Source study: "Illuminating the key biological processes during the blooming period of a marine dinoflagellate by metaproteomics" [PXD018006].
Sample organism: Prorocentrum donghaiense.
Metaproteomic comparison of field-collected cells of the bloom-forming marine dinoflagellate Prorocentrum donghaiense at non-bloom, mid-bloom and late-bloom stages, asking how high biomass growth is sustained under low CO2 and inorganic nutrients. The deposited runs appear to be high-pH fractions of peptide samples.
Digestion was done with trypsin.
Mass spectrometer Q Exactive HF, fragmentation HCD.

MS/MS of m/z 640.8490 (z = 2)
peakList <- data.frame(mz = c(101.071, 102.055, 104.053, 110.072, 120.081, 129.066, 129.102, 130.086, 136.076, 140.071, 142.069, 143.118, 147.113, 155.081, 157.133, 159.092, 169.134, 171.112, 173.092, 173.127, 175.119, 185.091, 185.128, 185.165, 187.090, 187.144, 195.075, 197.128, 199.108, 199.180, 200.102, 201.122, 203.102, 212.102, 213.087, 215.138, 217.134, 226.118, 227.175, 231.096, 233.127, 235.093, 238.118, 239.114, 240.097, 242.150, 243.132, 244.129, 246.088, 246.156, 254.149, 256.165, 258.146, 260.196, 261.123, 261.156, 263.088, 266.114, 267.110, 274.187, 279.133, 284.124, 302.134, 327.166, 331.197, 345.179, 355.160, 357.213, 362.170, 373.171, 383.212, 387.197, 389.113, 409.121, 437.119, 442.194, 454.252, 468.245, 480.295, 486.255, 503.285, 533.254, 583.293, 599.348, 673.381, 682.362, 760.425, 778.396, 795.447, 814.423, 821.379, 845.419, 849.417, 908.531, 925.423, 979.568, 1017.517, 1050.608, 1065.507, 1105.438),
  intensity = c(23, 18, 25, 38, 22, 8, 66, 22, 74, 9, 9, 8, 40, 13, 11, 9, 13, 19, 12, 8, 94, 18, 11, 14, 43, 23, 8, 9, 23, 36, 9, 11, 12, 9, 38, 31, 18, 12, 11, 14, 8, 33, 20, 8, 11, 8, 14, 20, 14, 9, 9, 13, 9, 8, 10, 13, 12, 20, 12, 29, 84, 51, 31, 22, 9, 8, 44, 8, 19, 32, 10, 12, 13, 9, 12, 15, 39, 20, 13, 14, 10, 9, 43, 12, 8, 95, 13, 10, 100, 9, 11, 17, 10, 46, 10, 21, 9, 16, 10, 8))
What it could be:
#1 ETAALLVEAHAR (confidence 0.99)
PTMs: none; Elemental formula: C55H93N17O18; Share of listed intensity explained: 40%; Bond coverage: 10 of 11; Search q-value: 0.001; Neutral mass: 1279.683 Da
Explained peaks:
y7+	795.447
y6+	682.362
y1+	175.119
b3-H2O+	284.124
y8+	908.531
b4-H2O+	355.160
y5+	583.293
y4+	454.252
b2-H2O+	213.087
imm. H	110.072
b4+	373.171
b3+	302.134
y9+	979.568
b5-H2O+	468.245
int(TAA)	244.129
a1+	102.055
y10+	1050.608
b2+	231.096
b5+	486.255
int(AAL)	256.165
int(TAA-H2O)	226.118
a2+	203.102
y3+	383.212
y2+	246.156
int(TAAL)	357.213
a4+	345.179